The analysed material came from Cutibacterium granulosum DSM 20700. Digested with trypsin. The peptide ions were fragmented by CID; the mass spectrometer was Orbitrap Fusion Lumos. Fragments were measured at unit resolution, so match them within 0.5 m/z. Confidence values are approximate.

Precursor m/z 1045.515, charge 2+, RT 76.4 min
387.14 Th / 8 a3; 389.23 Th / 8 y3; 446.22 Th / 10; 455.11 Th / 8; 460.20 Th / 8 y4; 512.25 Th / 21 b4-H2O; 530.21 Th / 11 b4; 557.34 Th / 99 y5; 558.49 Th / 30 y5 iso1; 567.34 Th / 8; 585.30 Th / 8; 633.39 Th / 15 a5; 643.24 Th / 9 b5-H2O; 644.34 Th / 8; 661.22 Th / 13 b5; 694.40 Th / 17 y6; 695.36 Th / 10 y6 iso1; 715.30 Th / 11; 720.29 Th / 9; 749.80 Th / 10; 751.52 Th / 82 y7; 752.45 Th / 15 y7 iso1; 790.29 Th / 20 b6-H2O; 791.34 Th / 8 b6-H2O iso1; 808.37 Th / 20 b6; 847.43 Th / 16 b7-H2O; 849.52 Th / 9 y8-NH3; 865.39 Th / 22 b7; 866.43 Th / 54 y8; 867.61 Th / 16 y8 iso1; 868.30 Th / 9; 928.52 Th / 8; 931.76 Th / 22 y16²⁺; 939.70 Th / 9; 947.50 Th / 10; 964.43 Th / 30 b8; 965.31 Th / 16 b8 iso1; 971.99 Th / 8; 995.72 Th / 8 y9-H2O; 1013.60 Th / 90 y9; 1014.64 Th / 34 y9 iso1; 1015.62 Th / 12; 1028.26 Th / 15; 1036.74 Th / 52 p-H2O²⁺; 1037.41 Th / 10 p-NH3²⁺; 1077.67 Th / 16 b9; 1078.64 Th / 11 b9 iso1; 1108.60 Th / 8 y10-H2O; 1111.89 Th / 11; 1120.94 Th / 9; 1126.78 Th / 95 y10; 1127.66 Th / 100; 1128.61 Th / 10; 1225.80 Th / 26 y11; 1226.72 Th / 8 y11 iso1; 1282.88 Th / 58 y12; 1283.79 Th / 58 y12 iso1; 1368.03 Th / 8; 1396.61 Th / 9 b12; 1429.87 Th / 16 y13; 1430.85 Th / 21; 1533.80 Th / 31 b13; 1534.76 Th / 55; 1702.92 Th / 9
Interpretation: EVWDMFGVIFDGHPALTR, very strong, 99%
PTMs: none
Formula: C97H140N24O26S
Monoisotopic mass: 2089.0091 Da
Matched intensity: 75%
Bond coverage: 13 of 17
Organism: Cutibacterium granulosum
Residues the ladder does not order: E1-V2, W3-D4, L16-R18